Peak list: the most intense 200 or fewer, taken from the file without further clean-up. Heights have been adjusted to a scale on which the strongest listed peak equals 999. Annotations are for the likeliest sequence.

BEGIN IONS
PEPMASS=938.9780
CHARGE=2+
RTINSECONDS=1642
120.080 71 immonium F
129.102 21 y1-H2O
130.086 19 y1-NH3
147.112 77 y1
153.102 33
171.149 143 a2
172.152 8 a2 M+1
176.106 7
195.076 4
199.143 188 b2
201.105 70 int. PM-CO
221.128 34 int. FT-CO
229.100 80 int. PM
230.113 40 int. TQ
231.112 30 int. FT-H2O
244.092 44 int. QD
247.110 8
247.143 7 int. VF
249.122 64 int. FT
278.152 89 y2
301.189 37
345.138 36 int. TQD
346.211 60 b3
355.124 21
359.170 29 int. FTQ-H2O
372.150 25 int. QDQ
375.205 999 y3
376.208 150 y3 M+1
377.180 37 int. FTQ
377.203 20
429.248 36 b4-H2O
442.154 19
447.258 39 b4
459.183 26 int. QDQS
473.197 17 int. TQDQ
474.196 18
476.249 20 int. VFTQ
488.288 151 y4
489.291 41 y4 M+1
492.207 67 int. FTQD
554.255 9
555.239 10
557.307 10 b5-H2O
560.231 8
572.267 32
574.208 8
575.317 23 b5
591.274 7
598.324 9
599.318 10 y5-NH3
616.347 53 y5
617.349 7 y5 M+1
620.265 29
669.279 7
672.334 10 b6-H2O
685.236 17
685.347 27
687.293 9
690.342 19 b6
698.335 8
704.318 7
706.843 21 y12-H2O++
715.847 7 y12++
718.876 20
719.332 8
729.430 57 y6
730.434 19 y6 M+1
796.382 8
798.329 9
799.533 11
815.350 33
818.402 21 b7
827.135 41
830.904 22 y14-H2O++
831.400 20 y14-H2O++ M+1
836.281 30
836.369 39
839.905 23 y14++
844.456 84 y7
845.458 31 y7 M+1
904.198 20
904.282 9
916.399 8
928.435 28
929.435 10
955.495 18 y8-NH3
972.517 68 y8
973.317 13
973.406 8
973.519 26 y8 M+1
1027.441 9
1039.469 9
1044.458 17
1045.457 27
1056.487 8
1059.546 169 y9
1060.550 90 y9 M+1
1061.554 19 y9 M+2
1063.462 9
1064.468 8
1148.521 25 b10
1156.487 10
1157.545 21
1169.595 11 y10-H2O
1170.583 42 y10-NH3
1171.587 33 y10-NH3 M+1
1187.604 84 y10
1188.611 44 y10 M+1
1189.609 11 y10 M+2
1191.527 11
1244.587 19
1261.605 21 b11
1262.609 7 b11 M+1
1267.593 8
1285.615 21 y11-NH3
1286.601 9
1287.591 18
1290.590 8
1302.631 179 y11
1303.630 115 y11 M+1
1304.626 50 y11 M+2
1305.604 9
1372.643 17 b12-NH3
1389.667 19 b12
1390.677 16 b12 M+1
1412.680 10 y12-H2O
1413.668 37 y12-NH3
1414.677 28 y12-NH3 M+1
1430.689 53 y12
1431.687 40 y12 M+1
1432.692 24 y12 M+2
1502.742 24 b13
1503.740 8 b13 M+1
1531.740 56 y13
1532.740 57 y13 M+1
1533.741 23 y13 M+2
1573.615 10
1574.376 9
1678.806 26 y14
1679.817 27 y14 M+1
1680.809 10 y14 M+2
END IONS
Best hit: VVFTQDQSQDLQIPMK, probability 0.99
Modifications: none
Theoretical neutral mass: 1875.9400 Da
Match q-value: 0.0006
Species: Spironucleus salmonicida

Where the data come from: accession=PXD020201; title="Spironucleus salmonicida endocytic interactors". The sample was taken from Spironucleus salmonicida. Sample details: extract: native anti-HA co-immunoprecipitation eluate. The digesting enzyme was trypsin. MS/MS acquired on Orbitrap Fusion Lumos.